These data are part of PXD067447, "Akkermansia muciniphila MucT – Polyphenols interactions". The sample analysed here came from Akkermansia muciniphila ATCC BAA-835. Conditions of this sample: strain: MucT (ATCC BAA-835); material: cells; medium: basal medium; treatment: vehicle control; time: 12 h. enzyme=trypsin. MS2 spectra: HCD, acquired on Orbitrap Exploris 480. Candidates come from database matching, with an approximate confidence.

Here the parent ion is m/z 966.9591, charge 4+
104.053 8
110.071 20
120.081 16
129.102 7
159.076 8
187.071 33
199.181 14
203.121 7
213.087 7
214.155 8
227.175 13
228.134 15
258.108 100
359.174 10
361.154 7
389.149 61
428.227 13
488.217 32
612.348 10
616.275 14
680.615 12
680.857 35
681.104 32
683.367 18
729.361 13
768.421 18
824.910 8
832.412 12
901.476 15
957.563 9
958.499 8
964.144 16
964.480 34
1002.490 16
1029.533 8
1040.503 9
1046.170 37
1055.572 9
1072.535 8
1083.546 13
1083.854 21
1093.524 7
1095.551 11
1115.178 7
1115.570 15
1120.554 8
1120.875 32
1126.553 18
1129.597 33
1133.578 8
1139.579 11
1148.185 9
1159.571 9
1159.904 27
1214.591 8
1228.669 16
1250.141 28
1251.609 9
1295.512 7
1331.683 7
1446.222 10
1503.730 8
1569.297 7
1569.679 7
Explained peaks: 428.227 y4; 612.348 y6; 957.563 y9; 1129.597 y11; 1228.669 y12; 683.367 y13²⁺; 768.421 y15²⁺; 1083.546 y21²⁺; 1250.141 y24²⁺; 1331.683 y25²⁺; 964.144 y28³⁺; 1002.490 y29³⁺; 1046.170 y30³⁺; 1083.854 y31³⁺; 1126.553 y32³⁺; 1159.571 y33³⁺; 187.071 b2; 258.108 b3; 389.149 b4; 488.217 b5; 616.275 b6; 729.361 b7; 129.102 y1-H2O; 159.076 a2; 361.154 a4; 228.134 int(VQ); 359.174 int(MVQ); 104.053 imm M; 110.071 imm H; 120.081 imm F; 964.480 y28³⁺+i; 1159.904 y33³⁺+i
Candidates, best first:
1. DAAMVQIMDGGNYPHVELGESDGLHVGDFVVALGHSK [highly likely]
PTMs: none | Elemental formula: C168H258N46O55S2 | Calculated mass: 3863.8247 Da | Precursor error: -4.5 ppm | Matched intensity: 65% | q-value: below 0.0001 | Protein's organism: Akkermansia muciniphila | Precursor neutral mass: 3863.807 Da